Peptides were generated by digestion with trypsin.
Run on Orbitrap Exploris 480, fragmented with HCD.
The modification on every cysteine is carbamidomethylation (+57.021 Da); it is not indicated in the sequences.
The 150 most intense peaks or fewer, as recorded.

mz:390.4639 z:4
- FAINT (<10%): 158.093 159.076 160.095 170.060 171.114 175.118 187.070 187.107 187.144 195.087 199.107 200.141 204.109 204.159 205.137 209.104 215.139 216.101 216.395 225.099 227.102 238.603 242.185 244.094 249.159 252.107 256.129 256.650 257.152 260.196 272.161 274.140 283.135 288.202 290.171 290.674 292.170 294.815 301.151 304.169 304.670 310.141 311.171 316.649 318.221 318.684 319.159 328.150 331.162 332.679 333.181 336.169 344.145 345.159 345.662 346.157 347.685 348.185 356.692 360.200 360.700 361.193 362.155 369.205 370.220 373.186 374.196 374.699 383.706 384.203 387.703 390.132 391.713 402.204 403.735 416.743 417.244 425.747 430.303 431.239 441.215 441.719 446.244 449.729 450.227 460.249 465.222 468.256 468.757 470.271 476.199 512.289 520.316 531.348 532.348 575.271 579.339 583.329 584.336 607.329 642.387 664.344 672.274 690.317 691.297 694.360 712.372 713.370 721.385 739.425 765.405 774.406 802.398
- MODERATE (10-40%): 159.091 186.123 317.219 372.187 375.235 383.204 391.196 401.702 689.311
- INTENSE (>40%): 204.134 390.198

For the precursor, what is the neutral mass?
Applying (m/z − 1.00728) × 4 yields 1557.826 Da.

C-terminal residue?
Lysine (K)

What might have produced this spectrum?
SHHNVGGLPETLGLK (99%)

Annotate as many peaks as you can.
225.10 b2 | 238.60 b4^2 | 242.19 y2-H2O | 260.20 y2 | 272.16 int TLG | 310.14 int PET-H2O | 316.65 b6^2 | 317.22 y3 | 318.22 y3 iso1 | 328.15 int PET | 344.15 b3-H2O | 345.16 b7^2 | 345.66 b7^2 iso1 | 362.16 b3 | 370.22 y7-H2O^2 | 401.70 b8^2 | 402.20 b8^2 iso1 | 430.30 y4 | 441.22 b9-H2O^2 | 441.72 b9-H2O^2 iso1 | 476.20 b4 | 531.35 y5 | 532.35 y5 iso1 | 575.27 b5 | 642.39 y6-H2O | 672.27 b7-NH3 | 689.31 b7 | 690.32 b7 iso1 | 739.43 y7-H2O | 774.41 a8 | 802.40 b8

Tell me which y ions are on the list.
y2, y3, y4 and y5.

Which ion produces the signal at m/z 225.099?
The peak at m/z 225.099 is the ion b2, which here means the first 2 residues (SH), charge 1+.

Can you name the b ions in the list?
b2, b3, b4, b5, b6, b7 and b8.

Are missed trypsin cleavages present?
It has none.